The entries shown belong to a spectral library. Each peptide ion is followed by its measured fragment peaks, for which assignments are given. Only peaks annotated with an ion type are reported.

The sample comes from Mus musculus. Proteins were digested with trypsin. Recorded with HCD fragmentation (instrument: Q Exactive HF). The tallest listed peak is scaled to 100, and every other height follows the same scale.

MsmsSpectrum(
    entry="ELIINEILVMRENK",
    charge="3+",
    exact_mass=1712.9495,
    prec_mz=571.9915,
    mz_array=[102.055, 129.103, 130.086, 147.113, 199.180, 215.139, 216.098, 225.124, 227.176, 228.133, 243.134, 244.093, 261.157, 338.208, 357.177, 445.251, 470.262, 501.795, 566.320, 614.825, 623.336, 677.341, 679.878, 736.422, 776.409, 872.470, 889.494, 1002.576, 1131.615, 1245.665],
    intensity_array=[17.8, 20.2, 14.6, 24.5, 37.4, 96.7, 15.0, 14.3, 12.6, 17.7, 47.3, 47.1, 15.6, 20.2, 58.7, 11.5, 25.8, 13.3, 16.9, 12.7, 70.6, 37.2, 63.8, 19.8, 54.5, 12.8, 100.0, 32.9, 16.8, 17.9],
    label=["a(1)+", "y(1)-H2O+", "y(1)-NH3+", "y(1)+", "int(LI-CO)", "a(2)+", "int(NE-CO)", "b(2)-H2O+", "int(LI)", "int(IN)", "b(2)+", "int(NE)", "y(2)+", "b(3)-H2O+", "int(INE)", "y(7)++", "int(IINE)", "y(8)++", "y(9)++", "y(10)-NH3++", "y(10)++", "y(5)+", "y(11)++", "y(12)++", "y(6)+", "y(7)-NH3+", "y(7)+", "y(8)+", "y(9)+", "y(10)+"]
)
Match confidence: 99%